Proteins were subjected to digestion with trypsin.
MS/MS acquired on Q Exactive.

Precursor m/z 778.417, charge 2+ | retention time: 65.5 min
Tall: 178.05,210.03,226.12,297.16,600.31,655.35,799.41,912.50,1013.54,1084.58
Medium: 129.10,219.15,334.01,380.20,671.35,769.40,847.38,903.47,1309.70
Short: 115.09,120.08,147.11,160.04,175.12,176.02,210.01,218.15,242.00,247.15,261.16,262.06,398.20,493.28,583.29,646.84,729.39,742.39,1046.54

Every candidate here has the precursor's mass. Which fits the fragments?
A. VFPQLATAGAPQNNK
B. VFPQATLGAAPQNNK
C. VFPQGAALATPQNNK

Option B.

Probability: 99%
Peak annotations: y1 = 147.11, y2 = 261.16, y5 = 600.31, y6 = 671.35, y7 = 742.39, y8 = 799.41, y9 = 912.50, y10 = 1013.54, y11 = 1084.58, y13 = 1309.70, y13++ = 655.35, b2 = 247.15, y1-H2O = 129.10, y5-NH3 = 583.29, y13-NH3++ = 646.84, a2 = 219.15, int. PQ = 226.12, int. PQA = 297.16, int. PQAT = 398.20, imm F = 120.08